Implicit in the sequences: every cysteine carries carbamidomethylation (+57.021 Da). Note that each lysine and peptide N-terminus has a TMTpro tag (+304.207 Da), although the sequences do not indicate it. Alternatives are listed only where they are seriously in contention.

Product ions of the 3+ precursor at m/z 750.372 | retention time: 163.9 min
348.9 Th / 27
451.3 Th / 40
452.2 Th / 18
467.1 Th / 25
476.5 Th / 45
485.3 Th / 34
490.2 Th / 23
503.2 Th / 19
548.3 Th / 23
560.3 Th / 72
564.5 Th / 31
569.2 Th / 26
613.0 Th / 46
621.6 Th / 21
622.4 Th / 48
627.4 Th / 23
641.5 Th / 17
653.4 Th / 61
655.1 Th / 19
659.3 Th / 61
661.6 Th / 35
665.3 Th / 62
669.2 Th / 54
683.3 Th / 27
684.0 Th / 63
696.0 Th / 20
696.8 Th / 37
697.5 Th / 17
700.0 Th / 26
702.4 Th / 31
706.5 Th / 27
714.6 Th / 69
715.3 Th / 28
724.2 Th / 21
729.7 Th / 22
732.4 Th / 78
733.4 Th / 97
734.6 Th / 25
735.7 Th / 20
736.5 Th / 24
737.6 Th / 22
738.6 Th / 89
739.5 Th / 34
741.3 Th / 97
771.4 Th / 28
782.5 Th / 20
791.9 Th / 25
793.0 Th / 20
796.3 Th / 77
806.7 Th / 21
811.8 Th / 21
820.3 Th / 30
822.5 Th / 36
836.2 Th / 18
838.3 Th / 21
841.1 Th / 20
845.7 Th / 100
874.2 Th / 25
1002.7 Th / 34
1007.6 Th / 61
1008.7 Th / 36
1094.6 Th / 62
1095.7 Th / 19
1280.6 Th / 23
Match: NAHS[Dehydrated]ATTWSGQYVGGAEAR [70%]; NAHSATT[Dehydrated]WSGQYVGGAEAR [10%]; NAHSAT[Dehydrated]TWSGQYVGGAEAR [10%]
Source protein: Streptavidin (P22629)
Assigned peaks for the leading candidate: 348.9 b4^2+; 485.3 b7^2+ or y5-18; 490.2 b2; 503.2 y5; 560.3 y6; 627.4 b3; 659.3 y7; 714.6 b11^2+; 796.3 b12^2+; 811.8 y16^2+; 822.5 y8; 845.7 b13^2+; 874.2 b14^2+; 1002.7 b17^2+; 1007.6 y10; 1008.7 y10 M+1; 1094.6 y11; 1095.7 y11 M+1; 1280.6 y12

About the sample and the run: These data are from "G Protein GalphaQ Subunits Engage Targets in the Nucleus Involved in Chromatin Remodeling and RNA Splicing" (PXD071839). Species sampled: Homo sapiens. Conditions of this sample: strain: HEK293A; material: cells; extract: streptavidin pulldown of biotinylated proteins; multiplexed conditions: Galphaq(Q209L)-TurboID, Galphaq(wild type)-TurboID, TurboID-CaaX control. Proteolysis: trypsin. Note that the data were acquired on Orbitrap Fusion with CID fragmentation. MS2 resolution: low (0.5 m/z tolerance).